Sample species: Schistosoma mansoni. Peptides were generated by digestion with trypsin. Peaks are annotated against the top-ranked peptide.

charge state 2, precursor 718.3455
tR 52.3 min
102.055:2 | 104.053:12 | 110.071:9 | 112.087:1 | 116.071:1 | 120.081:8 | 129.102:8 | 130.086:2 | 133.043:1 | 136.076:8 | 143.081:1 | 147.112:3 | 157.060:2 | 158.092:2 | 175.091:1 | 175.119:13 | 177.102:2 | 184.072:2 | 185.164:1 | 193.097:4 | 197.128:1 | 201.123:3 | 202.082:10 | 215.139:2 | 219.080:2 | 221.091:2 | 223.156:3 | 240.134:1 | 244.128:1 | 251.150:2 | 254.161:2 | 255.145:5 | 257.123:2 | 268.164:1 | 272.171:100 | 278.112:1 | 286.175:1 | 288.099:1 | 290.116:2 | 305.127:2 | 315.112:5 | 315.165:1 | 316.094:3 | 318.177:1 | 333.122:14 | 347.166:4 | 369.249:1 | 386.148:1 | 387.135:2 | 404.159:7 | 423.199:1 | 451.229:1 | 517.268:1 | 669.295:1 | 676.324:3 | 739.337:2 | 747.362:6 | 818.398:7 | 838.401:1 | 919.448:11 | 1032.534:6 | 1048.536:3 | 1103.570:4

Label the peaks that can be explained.
175.119 y1 +R
272.171 y2 +P
676.324 y6
747.362 y7 +A
818.398 y8 +A
919.448 y9 +T
1032.534 y10 +L
1103.570 y11 +A
202.082 b2 +NS
333.122 b3 +M
404.159 b4 +A
158.092 y1-NH3
254.161 y2-H2O
255.145 y2-NH3
184.072 b2-H2O
315.112 b3-H2O
316.094 b3-NH3
386.148 b4-H2O
387.135 b4-NH3
305.127 a3
143.081 internal AA
197.128 internal LT-H2O
215.139 internal LT
219.080 internal SM
244.128 internal TAA
268.164 internal ALT-H2O
286.175 internal ALT
290.116 internal SMA
104.053 immonium M
112.087 immonium R-NH3

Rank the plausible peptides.
NSMALTAASTTDPR
Confidence: 99%
Close rivals: none

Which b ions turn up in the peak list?
b2, b3 and b4.

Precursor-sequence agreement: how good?
The theoretical m/z is 718.3459, which gives an error of -0.6 ppm.

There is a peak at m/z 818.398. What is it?
Identity of m/z 818.398: y8 - the last 8 residues (AASTTDPR), charge 1+.